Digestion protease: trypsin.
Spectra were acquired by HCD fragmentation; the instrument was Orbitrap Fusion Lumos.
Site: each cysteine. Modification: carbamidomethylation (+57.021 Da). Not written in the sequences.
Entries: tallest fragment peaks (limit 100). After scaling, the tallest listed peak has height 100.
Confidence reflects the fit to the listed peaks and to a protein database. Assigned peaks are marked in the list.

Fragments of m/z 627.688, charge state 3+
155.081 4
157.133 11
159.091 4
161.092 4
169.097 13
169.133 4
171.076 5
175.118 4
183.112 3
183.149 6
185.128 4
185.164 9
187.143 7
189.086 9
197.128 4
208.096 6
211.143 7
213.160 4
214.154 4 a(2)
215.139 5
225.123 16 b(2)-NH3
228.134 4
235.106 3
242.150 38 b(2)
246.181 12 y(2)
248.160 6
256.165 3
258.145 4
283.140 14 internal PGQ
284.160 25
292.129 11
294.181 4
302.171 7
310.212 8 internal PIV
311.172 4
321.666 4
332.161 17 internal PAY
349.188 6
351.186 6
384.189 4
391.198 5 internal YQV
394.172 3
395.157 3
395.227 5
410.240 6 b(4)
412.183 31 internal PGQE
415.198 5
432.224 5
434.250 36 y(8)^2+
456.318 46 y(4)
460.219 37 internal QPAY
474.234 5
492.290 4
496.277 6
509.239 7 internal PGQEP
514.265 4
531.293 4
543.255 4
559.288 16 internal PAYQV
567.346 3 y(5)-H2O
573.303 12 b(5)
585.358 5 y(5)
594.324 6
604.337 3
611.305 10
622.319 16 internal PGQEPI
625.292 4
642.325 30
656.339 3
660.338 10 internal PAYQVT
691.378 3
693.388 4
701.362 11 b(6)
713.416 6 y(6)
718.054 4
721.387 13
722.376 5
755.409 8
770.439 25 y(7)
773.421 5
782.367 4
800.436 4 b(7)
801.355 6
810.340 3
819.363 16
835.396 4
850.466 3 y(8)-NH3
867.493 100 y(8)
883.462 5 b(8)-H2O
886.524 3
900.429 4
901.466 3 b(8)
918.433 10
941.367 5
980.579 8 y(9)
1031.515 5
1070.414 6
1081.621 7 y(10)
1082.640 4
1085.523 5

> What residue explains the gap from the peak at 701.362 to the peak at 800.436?
gap=99.074; residue=valine (V); residue mass=99.068

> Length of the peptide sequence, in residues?
The peptide has 17 residues.

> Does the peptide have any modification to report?
No, nothing to report.

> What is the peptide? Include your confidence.
LQPAYQVTLPGQEPIVK
Certainty: confident

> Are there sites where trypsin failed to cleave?
Missed cleavages: none.

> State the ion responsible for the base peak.
m/z 867.493 = y(8); the last 8 residues (PGQEPIVK), charge 1+.

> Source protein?
Eukaryotic translation initiation factor 2D (EIF2D, P41214), residues 468 to 484.